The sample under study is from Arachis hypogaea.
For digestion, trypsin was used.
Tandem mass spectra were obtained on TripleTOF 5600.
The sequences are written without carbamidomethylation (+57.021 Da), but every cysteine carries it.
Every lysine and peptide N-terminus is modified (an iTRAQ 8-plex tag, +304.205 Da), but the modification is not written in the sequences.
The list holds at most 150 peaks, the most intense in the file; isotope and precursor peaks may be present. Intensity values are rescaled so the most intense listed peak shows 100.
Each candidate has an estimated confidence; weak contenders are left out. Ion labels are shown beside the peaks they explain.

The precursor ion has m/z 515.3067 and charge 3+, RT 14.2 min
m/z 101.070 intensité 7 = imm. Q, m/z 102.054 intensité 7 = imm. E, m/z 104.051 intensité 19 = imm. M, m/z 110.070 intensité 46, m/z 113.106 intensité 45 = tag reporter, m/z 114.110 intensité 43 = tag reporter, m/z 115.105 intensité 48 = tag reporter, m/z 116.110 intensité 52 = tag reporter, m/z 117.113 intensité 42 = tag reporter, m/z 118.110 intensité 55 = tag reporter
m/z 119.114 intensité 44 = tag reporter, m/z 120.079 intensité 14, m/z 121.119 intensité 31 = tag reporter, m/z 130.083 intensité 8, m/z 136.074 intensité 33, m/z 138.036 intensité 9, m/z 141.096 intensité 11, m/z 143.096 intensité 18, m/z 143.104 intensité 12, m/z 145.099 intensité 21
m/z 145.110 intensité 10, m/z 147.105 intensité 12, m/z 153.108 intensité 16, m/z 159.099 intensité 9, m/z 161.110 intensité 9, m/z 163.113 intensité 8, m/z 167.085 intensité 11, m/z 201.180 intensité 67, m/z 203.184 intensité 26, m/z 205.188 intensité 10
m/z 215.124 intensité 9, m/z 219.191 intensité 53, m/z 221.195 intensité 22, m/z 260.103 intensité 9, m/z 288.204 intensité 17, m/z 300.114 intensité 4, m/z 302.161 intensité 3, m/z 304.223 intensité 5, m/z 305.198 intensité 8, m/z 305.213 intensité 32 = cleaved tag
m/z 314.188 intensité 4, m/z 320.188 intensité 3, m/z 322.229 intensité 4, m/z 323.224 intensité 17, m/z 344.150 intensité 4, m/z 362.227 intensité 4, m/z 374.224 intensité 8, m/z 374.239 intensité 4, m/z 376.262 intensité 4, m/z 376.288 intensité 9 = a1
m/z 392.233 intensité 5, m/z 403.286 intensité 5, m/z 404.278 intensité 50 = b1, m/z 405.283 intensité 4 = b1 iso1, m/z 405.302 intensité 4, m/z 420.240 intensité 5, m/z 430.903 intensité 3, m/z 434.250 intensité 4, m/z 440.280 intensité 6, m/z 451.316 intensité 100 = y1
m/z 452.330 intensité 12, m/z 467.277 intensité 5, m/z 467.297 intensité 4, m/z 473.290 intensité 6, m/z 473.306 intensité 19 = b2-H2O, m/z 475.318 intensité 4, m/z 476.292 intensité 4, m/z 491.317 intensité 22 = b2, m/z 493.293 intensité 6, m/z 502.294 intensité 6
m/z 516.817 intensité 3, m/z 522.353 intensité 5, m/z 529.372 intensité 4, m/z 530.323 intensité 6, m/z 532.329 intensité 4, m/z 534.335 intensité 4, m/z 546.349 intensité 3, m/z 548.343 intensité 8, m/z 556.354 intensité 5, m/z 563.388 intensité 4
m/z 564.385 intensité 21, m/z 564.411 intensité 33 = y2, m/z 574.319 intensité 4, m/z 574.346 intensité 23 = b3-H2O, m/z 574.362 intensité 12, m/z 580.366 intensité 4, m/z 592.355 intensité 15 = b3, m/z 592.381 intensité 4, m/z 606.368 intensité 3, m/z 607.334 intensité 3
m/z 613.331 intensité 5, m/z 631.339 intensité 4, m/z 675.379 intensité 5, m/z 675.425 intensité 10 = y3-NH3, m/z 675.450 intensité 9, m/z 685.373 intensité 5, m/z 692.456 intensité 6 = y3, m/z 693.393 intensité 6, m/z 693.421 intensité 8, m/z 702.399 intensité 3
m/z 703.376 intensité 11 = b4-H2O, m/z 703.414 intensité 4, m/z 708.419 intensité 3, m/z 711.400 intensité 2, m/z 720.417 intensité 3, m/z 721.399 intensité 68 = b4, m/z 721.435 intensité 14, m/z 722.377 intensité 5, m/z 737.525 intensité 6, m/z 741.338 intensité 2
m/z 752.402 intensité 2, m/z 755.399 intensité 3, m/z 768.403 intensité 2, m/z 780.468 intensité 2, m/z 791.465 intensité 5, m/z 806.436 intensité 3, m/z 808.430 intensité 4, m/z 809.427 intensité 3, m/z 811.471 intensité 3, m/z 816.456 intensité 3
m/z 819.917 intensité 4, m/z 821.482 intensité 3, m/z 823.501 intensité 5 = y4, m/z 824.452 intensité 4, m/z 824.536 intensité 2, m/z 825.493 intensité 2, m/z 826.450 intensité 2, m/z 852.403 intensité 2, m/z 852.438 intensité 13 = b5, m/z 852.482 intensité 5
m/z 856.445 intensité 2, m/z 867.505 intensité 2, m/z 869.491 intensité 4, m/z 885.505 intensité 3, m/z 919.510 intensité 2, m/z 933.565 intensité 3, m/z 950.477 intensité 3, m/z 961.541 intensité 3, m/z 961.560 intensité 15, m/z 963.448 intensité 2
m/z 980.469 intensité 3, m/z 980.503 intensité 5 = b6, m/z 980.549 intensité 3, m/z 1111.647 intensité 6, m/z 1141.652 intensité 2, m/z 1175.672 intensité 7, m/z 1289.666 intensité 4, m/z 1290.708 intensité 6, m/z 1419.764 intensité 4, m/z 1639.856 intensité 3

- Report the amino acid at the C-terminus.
  K, that is, lysine.

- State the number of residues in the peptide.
  Residue count: 8.

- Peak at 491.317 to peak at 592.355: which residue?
  The separation is 101.038, consistent with threonine (T) at residue mass 101.048.

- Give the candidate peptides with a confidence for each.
  VSTEMQLK, almost certain

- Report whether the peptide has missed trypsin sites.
  No, none.

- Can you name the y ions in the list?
  y1, y2, y3 and y4.